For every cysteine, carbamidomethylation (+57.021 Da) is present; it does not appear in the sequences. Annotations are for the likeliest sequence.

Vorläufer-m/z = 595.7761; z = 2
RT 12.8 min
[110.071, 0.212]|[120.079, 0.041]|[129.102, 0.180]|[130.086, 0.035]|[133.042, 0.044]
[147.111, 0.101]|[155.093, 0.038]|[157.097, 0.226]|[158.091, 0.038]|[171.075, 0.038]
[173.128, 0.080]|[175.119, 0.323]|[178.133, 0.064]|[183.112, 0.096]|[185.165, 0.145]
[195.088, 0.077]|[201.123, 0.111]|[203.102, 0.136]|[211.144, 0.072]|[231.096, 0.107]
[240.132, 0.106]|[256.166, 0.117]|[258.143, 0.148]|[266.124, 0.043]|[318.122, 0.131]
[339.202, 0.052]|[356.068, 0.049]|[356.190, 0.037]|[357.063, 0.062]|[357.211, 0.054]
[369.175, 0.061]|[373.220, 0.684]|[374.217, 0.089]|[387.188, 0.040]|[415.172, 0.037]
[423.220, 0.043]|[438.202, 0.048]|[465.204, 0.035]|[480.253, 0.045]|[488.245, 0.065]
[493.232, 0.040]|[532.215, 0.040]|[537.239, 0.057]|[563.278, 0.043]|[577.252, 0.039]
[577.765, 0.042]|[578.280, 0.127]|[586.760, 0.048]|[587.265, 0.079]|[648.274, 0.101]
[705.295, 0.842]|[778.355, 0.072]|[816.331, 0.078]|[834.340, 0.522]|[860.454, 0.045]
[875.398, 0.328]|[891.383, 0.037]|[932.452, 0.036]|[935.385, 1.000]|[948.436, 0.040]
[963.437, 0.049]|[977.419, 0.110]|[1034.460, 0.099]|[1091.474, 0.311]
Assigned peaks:
mz,ion
175.119,y1
373.220,y3
488.245,y4
648.274,y5
705.295,y6
834.340,y7
935.385,y8
1034.460,y9
1091.474,y10
157.097,b2
256.166,b3
357.211,b4
158.091,y1-NH3
356.190,y3-NH3
816.331,y7-H2O
537.239,y10-H2O++
339.202,b4-H2O
129.102,a2
587.265,precursor-NH3++
173.128,internal VT-CO
183.112,internal VT-H2O
201.123,internal VT
203.102,internal TE-CO
231.096,internal TE
240.132,internal GVT-H2O
258.143,internal GVT
387.188,internal GVTE
133.042,C(cam) immonium
Top candidate: VGVTEGCDPTR (prob. 99%)
Chemical formula: C47H79N15O19S; Calculated monoisotopic mass: 1189.5397 Da; Precursor mass error: -1.8 ppm; Protein match: Filamin C (FLNC, A0A3Q1M304); Residues: 1365-1375; Observed mass: 1189.538 Da

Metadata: Sample species: Bos taurus. Sample details: strain: Holstein; material: rumen epithelium. Protease used: trypsin. Instrument and fragmentation method: Q Exactive HF, HCD.